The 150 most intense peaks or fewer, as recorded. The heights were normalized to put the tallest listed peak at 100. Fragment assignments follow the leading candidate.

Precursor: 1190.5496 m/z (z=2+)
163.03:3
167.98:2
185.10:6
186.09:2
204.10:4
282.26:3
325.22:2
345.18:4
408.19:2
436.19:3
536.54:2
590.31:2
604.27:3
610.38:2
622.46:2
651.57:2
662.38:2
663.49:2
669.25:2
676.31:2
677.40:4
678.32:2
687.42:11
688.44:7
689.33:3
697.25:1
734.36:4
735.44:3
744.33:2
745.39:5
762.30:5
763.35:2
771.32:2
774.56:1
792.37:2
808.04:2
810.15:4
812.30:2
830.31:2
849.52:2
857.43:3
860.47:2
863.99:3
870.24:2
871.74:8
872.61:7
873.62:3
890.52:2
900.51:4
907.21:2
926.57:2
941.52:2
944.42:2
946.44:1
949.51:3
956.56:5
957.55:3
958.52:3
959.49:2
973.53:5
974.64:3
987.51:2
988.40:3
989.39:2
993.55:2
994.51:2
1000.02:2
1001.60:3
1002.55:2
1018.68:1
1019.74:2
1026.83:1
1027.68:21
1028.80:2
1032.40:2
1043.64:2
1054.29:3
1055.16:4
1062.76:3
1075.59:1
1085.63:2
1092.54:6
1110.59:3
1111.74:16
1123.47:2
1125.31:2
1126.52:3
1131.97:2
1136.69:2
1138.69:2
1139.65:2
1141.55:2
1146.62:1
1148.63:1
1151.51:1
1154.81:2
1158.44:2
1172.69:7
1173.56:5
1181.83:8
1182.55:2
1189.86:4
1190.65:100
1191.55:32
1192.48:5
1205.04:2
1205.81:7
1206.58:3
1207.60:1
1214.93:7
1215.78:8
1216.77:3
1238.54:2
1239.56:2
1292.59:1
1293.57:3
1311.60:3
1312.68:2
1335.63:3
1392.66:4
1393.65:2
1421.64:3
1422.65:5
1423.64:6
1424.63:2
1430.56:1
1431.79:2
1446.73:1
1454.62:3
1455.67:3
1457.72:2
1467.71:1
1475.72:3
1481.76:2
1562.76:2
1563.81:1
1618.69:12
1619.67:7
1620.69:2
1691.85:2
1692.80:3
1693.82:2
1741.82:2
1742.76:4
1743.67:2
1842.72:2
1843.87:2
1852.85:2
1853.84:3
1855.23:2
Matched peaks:
185.10	y1
745.39	y6
860.47	y7
973.53	y8
1110.59	y9
1238.54	y11
1335.63	y12
1392.66	y13
1618.69	y15
810.15	y15^2+
907.21	y17^2+
1027.68	y20^2+
1111.74	y22^2+
762.30	b9
988.40	b11
167.98	y1-NH3
1092.54	y9-H2O
1018.68	y20-H2O^2+
744.33	b9-H2O
734.36	a9
1181.83	precursor-H2O^2+
763.35	b9 isotope
974.64	y8 isotope
989.39	b11 isotope
1239.56	y11 isotope
1393.65	y13 isotope
1619.67	y15 isotope
Suggested sequence: ASPAPGSGHPEGPGAHLDMNSLDR[+10.0083] (prob. 99%)
Modified residues: a heavy SILAC label on R24
Formula: C92[13C]6H152N28[15N]4O35S
Calculated monoisotopic mass: 2379.0901 Da
Precursor error: -2.3 ppm
Matched intensity: 23%
Backbone bonds with an ion: 12 of 23
Source protein: Mitochondrial import receptor subunit TOM70 (TOMM70, O94826)
Protein's organism: Homo sapiens
Observed mass: 2379.085 Da
Residues whose order the peaks leave open: A1-S2, P3-A4, P5-S7, G8-H9, P10-E11, G14-A15, M19-D23

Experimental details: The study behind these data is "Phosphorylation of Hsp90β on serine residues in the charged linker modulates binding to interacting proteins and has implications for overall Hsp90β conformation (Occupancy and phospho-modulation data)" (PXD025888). Material from Homo sapiens was analysed. The data come from Orbitrap Fusion. Fragment m/z values are accurate only to about 0.5.